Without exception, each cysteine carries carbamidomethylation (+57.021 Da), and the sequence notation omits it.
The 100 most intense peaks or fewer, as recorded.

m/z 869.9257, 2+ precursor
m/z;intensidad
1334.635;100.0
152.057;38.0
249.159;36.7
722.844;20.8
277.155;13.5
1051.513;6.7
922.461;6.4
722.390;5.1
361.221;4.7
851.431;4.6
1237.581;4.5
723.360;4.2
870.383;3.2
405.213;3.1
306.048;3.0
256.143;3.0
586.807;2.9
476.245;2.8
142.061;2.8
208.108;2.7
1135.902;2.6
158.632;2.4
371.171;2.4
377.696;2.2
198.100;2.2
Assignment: YIQPWEAEFVDSVR (near certain, 99%)
Formula: C81H115N19O24
Precursor mass error: +0.4 ppm
Share of listed intensity explained: 74%
Bond coverage: 9 of 13
Order not fixed by the main ion series: Y1-I2, F9-V10, S12-R14
Peak annotations: a2 (249.159); b2 (277.155); y3 (361.221); b3 (405.213); y4 (476.245); y6 (722.390); y12-H2O(2+) (722.844); y7 (851.431); y8 (922.461); y9 (1051.513); y10 (1237.581); y11 (1334.635)

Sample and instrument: Sample from Caenorhabditis elegans. Experimental condition: material: whole worm lysate, RNA bait pulldown; time: gravid adult; medium: NGM plates with E. coli HB101. The proteins had been digested by trypsin. Recorded on Q Exactive. Where isotope peaks gave a fragment's charge, it was converted to its singly charged m/z.